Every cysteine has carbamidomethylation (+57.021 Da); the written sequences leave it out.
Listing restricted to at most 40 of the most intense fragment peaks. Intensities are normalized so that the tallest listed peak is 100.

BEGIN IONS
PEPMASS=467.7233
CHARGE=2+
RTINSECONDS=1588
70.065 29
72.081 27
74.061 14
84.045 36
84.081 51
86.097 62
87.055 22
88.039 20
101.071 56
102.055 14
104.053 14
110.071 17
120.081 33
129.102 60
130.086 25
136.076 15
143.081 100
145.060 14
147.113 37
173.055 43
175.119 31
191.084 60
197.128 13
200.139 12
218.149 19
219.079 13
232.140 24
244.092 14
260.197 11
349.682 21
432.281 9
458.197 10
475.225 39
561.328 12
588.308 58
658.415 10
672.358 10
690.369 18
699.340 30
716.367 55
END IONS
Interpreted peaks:
175.12	y1
232.14	y2
475.23	y4
588.31	y5
716.37	y6
219.08	b2
458.20	y4-NH3
699.34	y6-NH3
349.68	y6-H2O^2
191.08	a2
84.05	E-H2O immonium
86.10	L/I immonium
87.06	N immonium
101.07	Q immonium
102.06	E immonium
104.05	M immonium
Best hit: SMQLNEGR
Est. probability: 0.99
Runners-up: n/a
Bonds covered: 5 of 7
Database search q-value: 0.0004
Measured neutral mass: 933.432 Da

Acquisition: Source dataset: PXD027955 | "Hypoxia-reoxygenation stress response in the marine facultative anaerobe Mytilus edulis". Derived from Mytilus edulis. Experimental condition: material: digestive gland mitochondria; extract: phosphoprotein enrichment; treatment: hypoxia-reoxygenation (10 min anoxia, 15 min reoxygenation). Peptides were generated by digestion with trypsin. The mass spectrometer was Q Exactive.